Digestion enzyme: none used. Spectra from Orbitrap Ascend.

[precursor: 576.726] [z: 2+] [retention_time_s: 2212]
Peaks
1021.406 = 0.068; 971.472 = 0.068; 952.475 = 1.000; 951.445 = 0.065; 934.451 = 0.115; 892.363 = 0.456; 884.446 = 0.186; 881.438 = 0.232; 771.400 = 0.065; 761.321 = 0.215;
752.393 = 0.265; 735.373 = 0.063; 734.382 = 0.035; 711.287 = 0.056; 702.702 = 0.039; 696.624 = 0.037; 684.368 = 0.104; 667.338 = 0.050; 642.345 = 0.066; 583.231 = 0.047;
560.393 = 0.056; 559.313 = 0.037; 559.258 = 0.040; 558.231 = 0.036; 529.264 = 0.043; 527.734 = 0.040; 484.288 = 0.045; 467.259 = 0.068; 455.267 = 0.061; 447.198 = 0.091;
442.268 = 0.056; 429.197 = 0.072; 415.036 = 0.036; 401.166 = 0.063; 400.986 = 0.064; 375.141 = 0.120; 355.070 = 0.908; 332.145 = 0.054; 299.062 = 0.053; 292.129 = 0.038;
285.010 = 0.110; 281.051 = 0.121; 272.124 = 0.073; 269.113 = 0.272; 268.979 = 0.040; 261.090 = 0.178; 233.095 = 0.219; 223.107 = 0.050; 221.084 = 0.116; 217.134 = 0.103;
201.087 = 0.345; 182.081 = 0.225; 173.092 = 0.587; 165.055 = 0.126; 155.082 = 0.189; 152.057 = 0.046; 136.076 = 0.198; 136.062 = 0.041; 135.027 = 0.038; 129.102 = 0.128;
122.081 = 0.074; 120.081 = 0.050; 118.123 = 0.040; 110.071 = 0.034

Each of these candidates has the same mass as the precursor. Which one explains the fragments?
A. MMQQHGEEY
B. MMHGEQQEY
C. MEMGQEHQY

(C)
Matched b and y ions per candidate: 2 for A, 2 for B and 6 for C.

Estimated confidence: high
Interpreted peaks:
110.071: Imm-H
136.076: Imm-Y
182.081: y1
233.095: a2
261.090: b2
292.129: y2-18
447.198: y3
558.231: y4-18
761.321: y6
892.363: y7
1021.406: y8
Another precursor seems to contribute: AEAEKLGGQSY, charge 2, m/z 576.78; its peaks: b2 201.087, y2 269.113, b3 272.124, b4 401.166, b5 529.264, b6 642.345, y7 752.393, y8 881.438, b9 884.446, y9 952.475